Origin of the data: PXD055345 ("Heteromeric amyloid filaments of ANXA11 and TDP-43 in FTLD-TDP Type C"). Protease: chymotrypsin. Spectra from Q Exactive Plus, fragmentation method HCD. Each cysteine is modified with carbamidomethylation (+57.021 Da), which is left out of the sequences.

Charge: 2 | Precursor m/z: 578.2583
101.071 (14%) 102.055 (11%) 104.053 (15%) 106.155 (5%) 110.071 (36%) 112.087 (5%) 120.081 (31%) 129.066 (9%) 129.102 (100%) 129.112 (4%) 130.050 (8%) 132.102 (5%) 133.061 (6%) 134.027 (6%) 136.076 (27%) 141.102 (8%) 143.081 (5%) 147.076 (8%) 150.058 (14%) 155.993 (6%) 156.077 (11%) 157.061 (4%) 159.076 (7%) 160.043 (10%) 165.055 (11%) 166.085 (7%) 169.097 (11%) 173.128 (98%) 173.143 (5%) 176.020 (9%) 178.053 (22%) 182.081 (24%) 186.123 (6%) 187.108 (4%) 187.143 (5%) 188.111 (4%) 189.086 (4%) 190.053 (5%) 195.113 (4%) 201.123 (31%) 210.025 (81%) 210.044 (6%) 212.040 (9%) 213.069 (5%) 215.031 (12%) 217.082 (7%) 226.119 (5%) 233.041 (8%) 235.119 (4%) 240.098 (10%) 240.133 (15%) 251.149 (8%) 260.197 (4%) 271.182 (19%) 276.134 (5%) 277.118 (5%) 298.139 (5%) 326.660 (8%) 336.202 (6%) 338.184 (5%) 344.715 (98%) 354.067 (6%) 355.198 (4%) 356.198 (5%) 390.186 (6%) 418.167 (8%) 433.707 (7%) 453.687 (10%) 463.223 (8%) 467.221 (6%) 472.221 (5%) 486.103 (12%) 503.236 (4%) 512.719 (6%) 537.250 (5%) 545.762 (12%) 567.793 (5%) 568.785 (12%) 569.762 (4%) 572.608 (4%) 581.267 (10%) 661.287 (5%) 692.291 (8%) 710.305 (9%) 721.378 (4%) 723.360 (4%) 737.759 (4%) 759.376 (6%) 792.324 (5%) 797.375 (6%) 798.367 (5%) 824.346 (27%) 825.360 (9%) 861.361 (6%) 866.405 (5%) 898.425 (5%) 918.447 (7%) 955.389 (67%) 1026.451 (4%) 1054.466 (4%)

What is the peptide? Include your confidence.
TVMNENERY (confidence 0.99)

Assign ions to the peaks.
a2 at 173.128; y7 at 955.389; b2 at 201.123; imm Y at 136.076; y6 at 824.346; y1 at 182.081; imm M at 104.053; imm E at 102.055; y4 at 581.267; y5 at 710.305; y5-H2O at 692.291; y3 at 467.221; y2 at 338.184; imm R-NH3 at 112.087; imm R at 129.112; y8 at 1054.466

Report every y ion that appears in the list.
y1, y2, y3, y4, y5, y6, y7 and y8.